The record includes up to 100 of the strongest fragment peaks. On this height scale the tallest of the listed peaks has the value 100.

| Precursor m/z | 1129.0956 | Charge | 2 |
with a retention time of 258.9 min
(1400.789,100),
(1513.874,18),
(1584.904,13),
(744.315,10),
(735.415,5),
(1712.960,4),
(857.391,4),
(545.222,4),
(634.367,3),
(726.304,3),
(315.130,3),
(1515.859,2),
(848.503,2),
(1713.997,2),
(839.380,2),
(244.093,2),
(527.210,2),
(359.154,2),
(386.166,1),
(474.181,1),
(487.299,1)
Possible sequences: {"TEQDAQALPLNEVLTFLQAR": "99%"}
Modified residues: none
Calculated monoisotopic mass: 2256.1750 Da
Precursor mass error: +0.7 ppm
Backbone bonds with an ion: 10 of 19
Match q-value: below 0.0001
Protein: Proline--tRNA ligase (proS, Q88NK2)
Location: 549-568
Taxon: Pseudomonas putida
Neutral mass: 2256.177 Da
Order taken from the database: T1-Q3, P9-V13, L17-R20
Identified fragments: internal-QD 244.093; internal-QDA 315.130; b3 359.154; internal-DAQA 386.166; b4 474.181; y4 487.299; b5-H2O 527.210; b5 545.222; y5 634.367; b7-H2O 726.304; y6 735.415; b7 744.315; b8-H2O 839.380; y7 848.503; b8 857.391; y12 1400.789; y13 1513.874; y14 1584.904; y15 1712.960

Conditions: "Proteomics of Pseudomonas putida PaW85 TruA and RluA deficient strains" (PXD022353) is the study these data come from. The sample is from Pseudomonas putida KT2440. Sample details: strain: PaW85 (KT2440 isogenic); material: whole cells; genotype: truA deletion; medium: M9 glucose + casamino acids; time: mid-log phase. Protein digestion was performed with trypsin. Instrument = LTQ Orbitrap XL.